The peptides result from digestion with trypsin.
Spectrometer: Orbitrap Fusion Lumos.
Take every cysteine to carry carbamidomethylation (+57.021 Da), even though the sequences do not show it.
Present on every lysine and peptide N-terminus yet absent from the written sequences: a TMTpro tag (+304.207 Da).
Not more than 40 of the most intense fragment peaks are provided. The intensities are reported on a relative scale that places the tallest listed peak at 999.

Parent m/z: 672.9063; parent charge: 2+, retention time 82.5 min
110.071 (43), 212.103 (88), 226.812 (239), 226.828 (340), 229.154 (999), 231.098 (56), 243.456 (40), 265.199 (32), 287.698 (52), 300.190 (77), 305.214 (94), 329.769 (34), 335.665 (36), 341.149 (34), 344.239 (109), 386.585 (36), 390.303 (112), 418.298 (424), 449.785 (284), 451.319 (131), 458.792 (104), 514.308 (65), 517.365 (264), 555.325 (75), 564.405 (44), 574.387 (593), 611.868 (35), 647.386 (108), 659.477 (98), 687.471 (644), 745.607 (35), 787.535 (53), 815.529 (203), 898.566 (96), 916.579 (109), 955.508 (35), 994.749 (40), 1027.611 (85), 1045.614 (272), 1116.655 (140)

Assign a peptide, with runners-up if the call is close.
IVGLQTEAPL
Reliability: 99%
Other possibilities: -

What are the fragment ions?
y2 = 229.15 | b4 = 687.47 | b3 = 574.39 | b1 = 418.30 | b7 = 1045.61 | b2 = 517.37 | b5 = 815.53 | b8 = 1116.66 | a1 = 390.30 | b6 = 916.58 | a4 = 659.48 | b6-H2O = 898.57 | tag ion = 305.21 | b7-H2O = 1027.61 | y3 = 300.19 | int(TE) = 231.10 | a5 = 787.54